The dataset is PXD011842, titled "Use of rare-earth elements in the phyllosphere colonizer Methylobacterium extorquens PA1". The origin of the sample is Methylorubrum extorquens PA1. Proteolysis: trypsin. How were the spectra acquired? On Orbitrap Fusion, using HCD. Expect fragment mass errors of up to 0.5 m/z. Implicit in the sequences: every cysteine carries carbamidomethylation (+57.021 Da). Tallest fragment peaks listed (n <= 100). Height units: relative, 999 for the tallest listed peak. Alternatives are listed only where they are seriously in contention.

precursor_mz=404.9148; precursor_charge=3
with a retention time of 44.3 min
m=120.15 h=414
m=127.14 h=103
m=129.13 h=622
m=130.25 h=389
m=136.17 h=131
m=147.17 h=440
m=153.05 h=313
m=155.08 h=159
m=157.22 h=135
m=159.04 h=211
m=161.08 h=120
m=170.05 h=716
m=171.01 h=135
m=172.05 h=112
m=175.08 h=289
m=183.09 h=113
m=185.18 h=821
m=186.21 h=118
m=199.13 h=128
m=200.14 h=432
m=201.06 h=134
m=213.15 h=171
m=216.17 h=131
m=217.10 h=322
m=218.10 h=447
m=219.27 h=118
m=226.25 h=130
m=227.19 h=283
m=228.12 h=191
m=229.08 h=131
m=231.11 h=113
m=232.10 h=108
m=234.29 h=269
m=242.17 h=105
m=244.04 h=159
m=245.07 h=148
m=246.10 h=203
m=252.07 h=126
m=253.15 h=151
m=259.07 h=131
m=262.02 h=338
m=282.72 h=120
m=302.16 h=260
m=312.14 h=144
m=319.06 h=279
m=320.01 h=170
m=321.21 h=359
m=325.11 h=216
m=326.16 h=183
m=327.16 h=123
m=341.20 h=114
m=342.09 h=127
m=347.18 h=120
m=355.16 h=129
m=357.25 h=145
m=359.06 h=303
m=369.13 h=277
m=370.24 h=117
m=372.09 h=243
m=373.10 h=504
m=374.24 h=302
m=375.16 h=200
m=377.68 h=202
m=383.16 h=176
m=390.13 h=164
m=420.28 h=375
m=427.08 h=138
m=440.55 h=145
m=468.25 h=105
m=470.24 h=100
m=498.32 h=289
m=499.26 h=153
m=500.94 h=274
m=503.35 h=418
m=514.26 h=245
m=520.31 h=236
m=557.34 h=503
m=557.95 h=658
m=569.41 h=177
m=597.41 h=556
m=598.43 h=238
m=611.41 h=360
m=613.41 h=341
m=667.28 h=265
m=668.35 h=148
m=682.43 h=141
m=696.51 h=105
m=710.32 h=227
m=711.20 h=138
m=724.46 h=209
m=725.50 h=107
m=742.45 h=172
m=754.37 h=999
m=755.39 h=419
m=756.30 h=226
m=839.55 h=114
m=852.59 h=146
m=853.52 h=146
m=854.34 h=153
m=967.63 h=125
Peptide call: VLRVEILQDK, confident
Explained intensity: 22%
Bonds covered: 8 of 9
Neutral mass: 1211.723 Da
Residues the ladder does not order: R3-V4
Peak labels: [(185.18, "a2 or b3^2+"), (129.13, "y1-H2O"), (597.41, "b5"), (373.10, "y6^2+"), (557.34, "y9^2+"), (147.17, "y1"), (503.35, "y4"), (262.02, "y2"), (500.94, "y8^2+"), (598.43, "b5 isotope"), (213.15, "b2"), (390.13, "y3"), (468.25, "b4")]